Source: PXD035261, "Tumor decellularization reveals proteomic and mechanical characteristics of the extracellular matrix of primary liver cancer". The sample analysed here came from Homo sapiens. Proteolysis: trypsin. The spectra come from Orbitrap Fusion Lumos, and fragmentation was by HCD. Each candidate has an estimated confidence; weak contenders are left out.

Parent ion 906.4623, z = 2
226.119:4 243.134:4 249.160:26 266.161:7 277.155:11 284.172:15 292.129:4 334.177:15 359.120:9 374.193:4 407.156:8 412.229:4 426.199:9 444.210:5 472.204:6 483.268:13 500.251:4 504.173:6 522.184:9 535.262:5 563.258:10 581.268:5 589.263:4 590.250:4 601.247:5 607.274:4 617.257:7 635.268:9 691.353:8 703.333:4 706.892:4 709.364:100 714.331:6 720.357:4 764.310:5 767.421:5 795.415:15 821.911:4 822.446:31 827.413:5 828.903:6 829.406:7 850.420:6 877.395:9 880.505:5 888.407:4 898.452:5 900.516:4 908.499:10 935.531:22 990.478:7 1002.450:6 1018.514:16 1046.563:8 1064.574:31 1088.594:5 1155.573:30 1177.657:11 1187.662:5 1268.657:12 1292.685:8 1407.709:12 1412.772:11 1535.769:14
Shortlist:
  IYGADDIELLPEAQHK, confident, 99%
Molecular formula: C81H126N20O27
Monoisotopic mass: 1810.9101 Da
Precursor mass error: -0.0 ppm
Bonds covered: 12 of 15
From protein: C-1-tetrahydrofolate synthase, cytoplasmic (MTHFD1, P11586)
Organism: Homo sapiens
Observed mass: 1810.910 Da
Annotated peaks: y6 = 709.364 | y9 = 1064.574 | y7 = 822.446 | a2 = 249.160 | y8 = 935.531 | b3 = 334.177 | y2 = 284.172 | y14 = 1535.769 | y4 = 483.268 | y12 = 1407.709 | b2 = 277.155 | y10 = 1177.657 | int. PEAQH = 563.258 | b8 = 877.395 | int. PEAQ = 426.199 | b6 = 635.268 | int. GADD = 359.120 | int. YGAD = 407.156 | y9-H2O = 1046.563 | y6-H2O = 691.353 | y11 = 1292.685 | y2-H2O = 266.161 | b6-H2O = 617.257 | b9 = 990.478 | a6 = 607.274 | int. IE = 243.134 | y3 = 412.229 | int. YGA = 292.129